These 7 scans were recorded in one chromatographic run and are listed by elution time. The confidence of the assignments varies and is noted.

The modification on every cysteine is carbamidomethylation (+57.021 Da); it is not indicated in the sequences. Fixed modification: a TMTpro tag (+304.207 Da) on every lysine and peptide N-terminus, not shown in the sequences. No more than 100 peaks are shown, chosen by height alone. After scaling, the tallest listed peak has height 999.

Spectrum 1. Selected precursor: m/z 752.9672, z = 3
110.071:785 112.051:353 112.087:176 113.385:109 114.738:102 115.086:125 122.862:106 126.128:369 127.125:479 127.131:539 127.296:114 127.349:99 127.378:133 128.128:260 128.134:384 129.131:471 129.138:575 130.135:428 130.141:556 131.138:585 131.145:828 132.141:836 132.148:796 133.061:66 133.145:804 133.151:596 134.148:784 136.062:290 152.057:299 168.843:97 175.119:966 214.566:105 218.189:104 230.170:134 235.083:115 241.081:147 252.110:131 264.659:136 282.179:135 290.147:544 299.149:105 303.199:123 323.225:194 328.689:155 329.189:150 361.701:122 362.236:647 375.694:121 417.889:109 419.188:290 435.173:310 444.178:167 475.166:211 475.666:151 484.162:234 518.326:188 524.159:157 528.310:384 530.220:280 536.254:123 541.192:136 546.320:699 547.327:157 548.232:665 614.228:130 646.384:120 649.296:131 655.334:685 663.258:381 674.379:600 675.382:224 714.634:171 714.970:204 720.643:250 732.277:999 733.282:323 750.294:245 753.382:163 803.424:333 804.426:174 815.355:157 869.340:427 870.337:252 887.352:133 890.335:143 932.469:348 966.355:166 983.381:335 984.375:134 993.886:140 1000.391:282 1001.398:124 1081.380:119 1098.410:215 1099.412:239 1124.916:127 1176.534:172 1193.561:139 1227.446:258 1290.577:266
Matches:
1. GPSQEEEDNHS[Phospho]DEEDR, almost certain
Mass error: +0.9 ppm
Protein match: Zinc finger CCCH domain-containing protein 18 (ZC3H18, Q86VM9)
Fragment matches: y(1)+ at 175.119, y(2)+ at 290.147, y(3)+ at 419.188, y(4)+ at 548.232, y(5)+ at 663.258, y(7)++ at 484.162, b(1)+ at 362.236, b(3)+ at 546.320, b(4)+ at 674.379, b(5)+ at 803.424, b(6)+ at 932.469, b(8)+ at 1176.534, b(9)+ at 1290.577, y(4)-H2O+ at 530.220, y(6)-H3PO4+ at 732.277, y(7)-H3PO4+ at 869.340, y(7)-H3PO4++ at 435.173, y(8)-H3PO4+ at 983.381, y(9)-H3PO4+ at 1098.410, y(10)-H3PO4+ at 1227.446, y(10)-H3PO4++ at 614.228, b(3)-H2O+ at 528.310, a(3)+ at 518.326, a(4)+ at 646.384, internal-NH at 252.110, H immonium at 110.071, R-NH3 immonium at 112.087, reporter ion at 126.128, reporter ion at 127.125, reporter ion at 127.131, reporter ion at 128.128, reporter ion at 128.134, reporter ion at 129.131, reporter ion at 129.138, reporter ion at 130.135, reporter ion at 130.141, reporter ion at 131.138, reporter ion at 131.145, reporter ion at 132.141, reporter ion at 132.148, reporter ion at 133.145, reporter ion at 133.151, reporter ion at 134.148, b(3)+ iso1 at 547.327, b(4)+ iso1 at 675.382, y(6)-H3PO4+ iso1 at 733.282, b(5)+ iso1 at 804.426, y(7)-H3PO4+ iso1 at 870.337, y(9)-H3PO4+ iso1 at 1099.412

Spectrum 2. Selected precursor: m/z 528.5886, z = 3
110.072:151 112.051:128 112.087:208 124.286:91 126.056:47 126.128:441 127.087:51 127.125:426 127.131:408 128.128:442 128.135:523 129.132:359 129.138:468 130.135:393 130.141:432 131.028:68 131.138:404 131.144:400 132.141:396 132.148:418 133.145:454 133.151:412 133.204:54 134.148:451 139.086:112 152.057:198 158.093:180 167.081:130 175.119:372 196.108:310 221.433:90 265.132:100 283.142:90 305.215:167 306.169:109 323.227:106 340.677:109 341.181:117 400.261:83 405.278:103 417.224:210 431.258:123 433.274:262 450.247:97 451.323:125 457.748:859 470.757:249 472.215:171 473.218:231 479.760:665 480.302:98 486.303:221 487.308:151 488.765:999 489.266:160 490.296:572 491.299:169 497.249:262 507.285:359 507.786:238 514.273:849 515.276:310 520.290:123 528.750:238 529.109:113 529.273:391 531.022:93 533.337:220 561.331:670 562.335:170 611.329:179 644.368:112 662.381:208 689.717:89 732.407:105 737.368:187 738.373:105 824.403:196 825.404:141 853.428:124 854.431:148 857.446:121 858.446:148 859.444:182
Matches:
1. GAGATSGS[Phospho]PPAGRN, almost certain
Mass error: +0.9 ppm
Protein match: Methylated-DNA--protein-cysteine methyltransferase (MGMT, P16455)
Fragment matches: y(4)+ at 417.224, y(5)+ at 514.273, y(6)+ at 611.329, y(6)++ at 306.169, b(2)+ at 433.274, b(3)+ at 490.296, b(4)+ at 561.331, b(5)+ at 662.381, y(5)-NH3+ at 497.249, y(7)-H3PO4++ at 340.677, y(8)-H3PO4+ at 737.368, y(9)-H3PO4+ at 824.403, b(5)-H2O+ at 644.368, a(2)+ at 405.278, a(4)+ at 533.337, R-NH3 immonium at 112.087, whole tag at 305.215, reporter ion at 126.128, reporter ion at 127.125, reporter ion at 127.131, reporter ion at 128.128, reporter ion at 128.135, reporter ion at 129.132, reporter ion at 129.138, reporter ion at 130.135, reporter ion at 130.141, reporter ion at 131.138, reporter ion at 131.144, reporter ion at 132.141, reporter ion at 132.148, reporter ion at 133.145, reporter ion at 133.151, reporter ion at 134.148, b(3)+ iso1 at 491.299, y(5)+ iso1 at 515.276, b(4)+ iso1 at 562.335, y(8)-H3PO4+ iso1 at 738.373, y(9)-H3PO4+ iso1 at 825.404

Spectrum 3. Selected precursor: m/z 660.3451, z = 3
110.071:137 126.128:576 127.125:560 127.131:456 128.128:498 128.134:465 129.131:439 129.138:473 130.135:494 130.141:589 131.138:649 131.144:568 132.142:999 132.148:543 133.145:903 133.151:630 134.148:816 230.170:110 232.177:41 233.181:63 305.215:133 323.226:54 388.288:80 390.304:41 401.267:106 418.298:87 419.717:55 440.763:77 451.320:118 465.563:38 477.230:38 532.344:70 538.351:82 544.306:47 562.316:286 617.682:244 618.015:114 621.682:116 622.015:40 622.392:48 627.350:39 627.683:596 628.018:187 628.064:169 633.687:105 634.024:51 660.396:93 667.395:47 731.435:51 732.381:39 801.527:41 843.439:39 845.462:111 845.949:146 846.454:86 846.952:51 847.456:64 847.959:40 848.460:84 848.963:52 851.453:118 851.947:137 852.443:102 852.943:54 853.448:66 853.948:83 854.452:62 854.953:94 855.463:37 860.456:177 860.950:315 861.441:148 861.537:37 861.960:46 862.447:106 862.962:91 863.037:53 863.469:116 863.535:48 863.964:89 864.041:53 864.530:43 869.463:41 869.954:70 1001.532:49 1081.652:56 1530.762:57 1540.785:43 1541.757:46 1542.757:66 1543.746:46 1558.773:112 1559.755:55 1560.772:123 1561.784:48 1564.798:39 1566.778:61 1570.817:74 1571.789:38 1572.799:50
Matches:
1. LNQANSS[Phospho]GRESK, about even
2. LNQANS[Phospho]SGRESK, about even
The fragments leave the site open.
Protein match: Centrosomal protein of 41 kDa (CEP41, Q9BYV8)
Fragment matches for the first candidate: y(1)+ at 451.320, y(2)+ at 538.351, y(3)+ at 667.395, y(5)++ at 440.763, b(1)+ at 418.298, b(2)+ at 532.344, b(4)+ at 731.435, y(11)-H3PO4++ at 732.381, b(7)-H3PO4+ at 1001.532, a(1)+ at 390.304, p-H3PO4+++ at 627.683, whole tag at 305.215, reporter ion at 126.128, reporter ion at 127.125, reporter ion at 127.131, reporter ion at 128.128, reporter ion at 128.134, reporter ion at 129.131, reporter ion at 129.138, reporter ion at 130.135, reporter ion at 130.141, reporter ion at 131.138, reporter ion at 131.144, reporter ion at 132.142, reporter ion at 132.148, reporter ion at 133.145, reporter ion at 133.151, reporter ion at 134.148, p-H3PO4+++ iso1 at 628.018

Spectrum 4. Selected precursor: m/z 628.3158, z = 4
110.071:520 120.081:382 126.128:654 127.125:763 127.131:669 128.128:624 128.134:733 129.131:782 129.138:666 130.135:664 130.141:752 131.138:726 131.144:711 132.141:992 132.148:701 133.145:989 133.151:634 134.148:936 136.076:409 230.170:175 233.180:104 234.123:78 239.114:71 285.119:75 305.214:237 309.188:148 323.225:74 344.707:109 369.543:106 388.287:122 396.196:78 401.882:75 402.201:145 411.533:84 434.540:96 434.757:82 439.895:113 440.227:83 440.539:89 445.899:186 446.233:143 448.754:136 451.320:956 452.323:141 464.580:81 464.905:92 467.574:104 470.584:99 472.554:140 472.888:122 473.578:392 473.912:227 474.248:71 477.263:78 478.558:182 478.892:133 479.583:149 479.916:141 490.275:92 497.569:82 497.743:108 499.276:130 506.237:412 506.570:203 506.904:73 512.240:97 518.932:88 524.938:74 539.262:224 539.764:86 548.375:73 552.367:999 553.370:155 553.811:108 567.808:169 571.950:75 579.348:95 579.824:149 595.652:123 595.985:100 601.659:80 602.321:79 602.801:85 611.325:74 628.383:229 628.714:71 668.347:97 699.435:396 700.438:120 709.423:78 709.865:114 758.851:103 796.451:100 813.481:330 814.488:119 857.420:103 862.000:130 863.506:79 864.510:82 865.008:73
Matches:
1. RSS[Phospho]AAHTHSNTYNFTK, more likely than not
2. RS[Phospho]SAAHTHSNTYNFTK, less likely
The fragments leave the site open.
Protein match: Adenomatous polyposis coli protein (APC, P25054)
Fragment matches for the first candidate: y(1)+ at 451.320, y(2)+ at 552.367, y(3)+ at 699.435, y(4)+ at 813.481, b(5)+ at 857.420, b(6)++ at 497.743, b(8)+++ at 411.533, b(9)+++ at 440.539, b(10)+++ at 478.558, b(11)+++ at 512.240, y(4)-NH3+ at 796.451, b(3)-H3PO4++ at 309.188, b(4)-H3PO4++ at 344.707, b(6)-H3PO4++ at 448.754, b(7)-H3PO4++ at 499.276, b(7)-H2O++ at 539.262, b(8)-H3PO4++ at 567.808, b(9)-H3PO4++ at 611.325, b(10)-H3PO4++ at 668.347, b(11)-H2O++ at 758.851, internal-HT at 239.114, H immonium at 110.071, F immonium at 120.081, Y immonium at 136.076, whole tag at 305.214, reporter ion at 126.128, reporter ion at 127.125, reporter ion at 127.131, reporter ion at 128.128, reporter ion at 128.134, reporter ion at 129.131, reporter ion at 129.138, reporter ion at 130.135, reporter ion at 130.141, reporter ion at 131.138, reporter ion at 131.144, reporter ion at 132.141, reporter ion at 132.148, reporter ion at 133.145, reporter ion at 133.151, reporter ion at 134.148, y(1)+ iso1 at 452.323, b(10)+++ iso1 at 478.892, b(7)-H2O++ iso1 at 539.764, y(2)+ iso1 at 553.370, y(3)+ iso1 at 700.438, y(4)+ iso1 at 814.488

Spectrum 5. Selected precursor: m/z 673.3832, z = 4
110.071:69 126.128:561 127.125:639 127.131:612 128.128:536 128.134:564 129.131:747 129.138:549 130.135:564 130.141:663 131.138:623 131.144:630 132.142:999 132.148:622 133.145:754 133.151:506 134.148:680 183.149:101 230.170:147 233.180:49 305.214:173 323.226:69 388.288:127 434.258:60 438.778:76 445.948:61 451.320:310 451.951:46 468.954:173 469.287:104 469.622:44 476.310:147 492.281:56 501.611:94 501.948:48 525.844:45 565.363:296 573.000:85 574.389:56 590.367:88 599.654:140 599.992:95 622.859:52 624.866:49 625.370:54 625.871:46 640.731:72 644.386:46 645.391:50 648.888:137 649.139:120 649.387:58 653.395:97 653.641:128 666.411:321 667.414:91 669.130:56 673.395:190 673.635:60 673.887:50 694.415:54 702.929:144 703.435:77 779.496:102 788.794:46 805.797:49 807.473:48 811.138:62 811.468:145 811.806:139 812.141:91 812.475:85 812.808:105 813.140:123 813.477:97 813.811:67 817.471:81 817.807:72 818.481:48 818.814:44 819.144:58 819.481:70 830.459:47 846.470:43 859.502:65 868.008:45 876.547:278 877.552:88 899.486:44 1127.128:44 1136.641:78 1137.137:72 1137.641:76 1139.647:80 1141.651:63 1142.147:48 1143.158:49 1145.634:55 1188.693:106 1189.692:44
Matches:
1. KVDVERS[Phospho]PGGTPLTNK, almost certain
Mass error: +1.9 ppm
Protein match: Proline-rich protein 11 (PRR11, Q96HE9)
Fragment matches: y(1)+ at 451.320, y(2)+ at 565.363, y(3)+ at 666.411, y(4)+ at 779.496, y(5)+ at 876.547, y(5)++ at 438.778, y(9)+ at 1188.693, b(3)++ at 476.310, b(4)++ at 525.844, b(5)++ at 590.367, b(6)+++ at 445.948, b(7)+++ at 501.611, b(7)-H3PO4++ at 702.929, p-H3PO4++++ at 648.888, p-NH3++++ at 669.130, whole tag at 305.214, reporter ion at 126.128, reporter ion at 127.125, reporter ion at 127.131, reporter ion at 128.128, reporter ion at 128.134, reporter ion at 129.131, reporter ion at 129.138, reporter ion at 130.135, reporter ion at 130.141, reporter ion at 131.138, reporter ion at 131.144, reporter ion at 132.142, reporter ion at 132.148, reporter ion at 133.145, reporter ion at 133.151, reporter ion at 134.148, b(7)+++ iso1 at 501.948, p-H3PO4++++ iso1 at 649.139, p-H3PO4++++ iso2 at 649.387, y(3)+ iso1 at 667.414, b(7)-H3PO4++ iso1 at 703.435, y(5)+ iso1 at 877.552, y(9)+ iso1 at 1189.692

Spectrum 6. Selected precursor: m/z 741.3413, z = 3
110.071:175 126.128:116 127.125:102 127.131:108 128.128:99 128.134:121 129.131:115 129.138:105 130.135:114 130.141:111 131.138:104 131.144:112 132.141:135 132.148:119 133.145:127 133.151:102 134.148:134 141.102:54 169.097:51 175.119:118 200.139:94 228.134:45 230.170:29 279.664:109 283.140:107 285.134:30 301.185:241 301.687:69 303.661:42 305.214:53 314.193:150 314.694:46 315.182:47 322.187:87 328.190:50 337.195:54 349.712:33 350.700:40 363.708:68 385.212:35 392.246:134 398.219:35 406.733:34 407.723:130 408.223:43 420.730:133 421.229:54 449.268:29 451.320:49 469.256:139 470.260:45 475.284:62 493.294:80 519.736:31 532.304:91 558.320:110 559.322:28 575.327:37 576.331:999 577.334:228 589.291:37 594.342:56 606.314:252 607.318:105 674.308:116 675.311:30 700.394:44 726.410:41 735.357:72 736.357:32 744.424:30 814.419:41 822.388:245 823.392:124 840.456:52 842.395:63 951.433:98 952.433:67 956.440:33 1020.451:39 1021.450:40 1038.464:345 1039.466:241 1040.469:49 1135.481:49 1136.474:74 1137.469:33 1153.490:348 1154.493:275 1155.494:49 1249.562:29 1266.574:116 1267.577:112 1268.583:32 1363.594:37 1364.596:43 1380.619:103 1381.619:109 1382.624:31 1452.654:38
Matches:
1. STT[Phospho]PANLDSESEHFFR, almost certain
Mass error: +0.3 ppm
Protein match: Serine-protein kinase ATM (ATM, Q13315)
Fragment matches: y(1)+ at 175.119, y(2)+ at 322.187, y(3)+ at 469.256, y(4)+ at 606.314, y(4)++ at 303.661, y(5)+ at 735.357, y(6)+ at 822.388, y(7)+ at 951.433, y(8)+ at 1038.464, y(8)++ at 519.736, y(9)+ at 1153.490, y(10)+ at 1266.574, y(11)+ at 1380.619, b(1)+ at 392.246, b(2)+ at 493.294, b(3)+ at 674.308, b(5)+ at 842.395, b(6)+ at 956.440, y(4)-NH3+ at 589.291, y(8)-H2O+ at 1020.451, y(9)-H2O+ at 1135.481, y(9)-NH3+ at 1136.474, y(11)-NH3+ at 1363.594, b(2)-H2O+ at 475.284, b(3)-H3PO4+ at 576.331, b(5)-H3PO4+ at 744.424, internal-PA-CO at 141.102, internal-PA at 169.097, internal-NL-CO at 200.139, internal-NL at 228.134, internal-PAN at 283.140, internal-HF at 285.134, H immonium at 110.071, whole tag at 305.214, reporter ion at 126.128, reporter ion at 127.125, reporter ion at 127.131, reporter ion at 128.128, reporter ion at 128.134, reporter ion at 129.131, reporter ion at 129.138, reporter ion at 130.135, reporter ion at 130.141, reporter ion at 131.138, reporter ion at 131.144, reporter ion at 132.141, reporter ion at 132.148, reporter ion at 133.145, reporter ion at 133.151, reporter ion at 134.148, y(3)+ iso1 at 470.260, b(3)-H3PO4+ iso1 at 577.334, y(4)+ iso1 at 607.318, b(3)+ iso1 at 675.311, y(5)+ iso1 at 736.357, y(6)+ iso1 at 823.392, y(7)+ iso1 at 952.433, y(8)-H2O+ iso1 at 1021.450, y(8)+ iso1 at 1039.466, y(8)+ iso2 at 1040.469, y(9)-NH3+ iso1 at 1137.469, y(9)+ iso1 at 1154.493, y(9)+ iso2 at 1155.494, y(10)+ iso1 at 1267.577, y(10)+ iso2 at 1268.583, y(11)-NH3+ iso1 at 1364.596, y(11)+ iso1 at 1381.619, y(11)+ iso2 at 1382.624

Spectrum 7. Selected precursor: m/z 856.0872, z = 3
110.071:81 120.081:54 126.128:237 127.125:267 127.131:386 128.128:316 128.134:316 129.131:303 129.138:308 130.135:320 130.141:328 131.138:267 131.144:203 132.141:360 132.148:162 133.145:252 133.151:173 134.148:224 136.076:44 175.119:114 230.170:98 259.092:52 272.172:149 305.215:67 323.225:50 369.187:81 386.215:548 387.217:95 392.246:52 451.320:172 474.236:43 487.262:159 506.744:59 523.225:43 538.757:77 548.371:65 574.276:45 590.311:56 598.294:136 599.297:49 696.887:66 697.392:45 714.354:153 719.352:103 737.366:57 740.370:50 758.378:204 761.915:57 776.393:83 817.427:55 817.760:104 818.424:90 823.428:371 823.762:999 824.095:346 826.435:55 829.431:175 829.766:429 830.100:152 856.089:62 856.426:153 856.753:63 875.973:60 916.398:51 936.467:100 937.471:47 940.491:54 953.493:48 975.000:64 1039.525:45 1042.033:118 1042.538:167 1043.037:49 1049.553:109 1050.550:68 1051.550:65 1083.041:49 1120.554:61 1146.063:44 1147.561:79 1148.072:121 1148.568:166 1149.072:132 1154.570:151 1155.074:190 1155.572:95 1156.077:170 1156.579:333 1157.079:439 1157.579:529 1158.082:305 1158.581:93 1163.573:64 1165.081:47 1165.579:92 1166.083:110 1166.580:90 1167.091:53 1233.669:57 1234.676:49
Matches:
1. SES[Phospho]EVEEAAAIIAQRPDNPR, almost certain
Mass error: +0.0 ppm
Protein match: Drebrin (DBN1, Q16643)
Fragment matches: y(1)+ at 175.119, y(2)+ at 272.172, y(3)+ at 386.215, y(5)+ at 598.294, y(8)+ at 953.493, y(13)++ at 696.887, b(1)+ at 392.246, b(5)+ at 916.398, y(3)-NH3+ at 369.187, y(6)-NH3+ at 737.366, y(8)-NH3+ at 936.467, y(9)-NH3+ at 1049.553, y(11)-NH3+ at 1233.669, b(3)-H3PO4+ at 590.311, b(4)-H3PO4+ at 719.352, b(5)-H3PO4+ at 818.424, b(17)-H3PO4++ at 1042.033, p-H3PO4+++ at 823.428, p+++ at 856.089, whole tag at 305.215, reporter ion at 126.128, reporter ion at 127.125, reporter ion at 127.131, reporter ion at 128.128, reporter ion at 128.134, reporter ion at 129.131, reporter ion at 129.138, reporter ion at 130.135, reporter ion at 130.141, reporter ion at 131.138, reporter ion at 131.144, reporter ion at 132.141, reporter ion at 132.148, reporter ion at 133.145, reporter ion at 133.151, reporter ion at 134.148, y(3)+ iso1 at 387.217, y(5)+ iso1 at 599.297, y(13)++ iso1 at 697.392, p-H3PO4+++ iso1 at 823.762, p-H3PO4+++ iso2 at 824.095, p+++ iso1 at 856.426, y(8)-NH3+ iso1 at 937.471, b(17)-H3PO4++ iso1 at 1042.538, b(17)-H3PO4++ iso2 at 1043.037, y(9)-NH3+ iso1 at 1050.550, y(9)-NH3+ iso2 at 1051.550, y(11)-NH3+ iso1 at 1234.676

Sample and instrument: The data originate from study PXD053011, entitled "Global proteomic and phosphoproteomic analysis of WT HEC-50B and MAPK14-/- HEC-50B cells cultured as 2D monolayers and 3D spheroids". Source organism: Homo sapiens. Sample conditions: strain: HEC-50B; material: cells; time: 12 days culture; extract: phosphopeptides (Fe-NTA enrichment); mixed conditions: wild type and MAPK14 knockout, 2D monolayer and 3D spheroid; fraction: 1. Digestion was done with trypsin. Mass spectrometer: Orbitrap Exploris 480. Fragmentation method: HCD.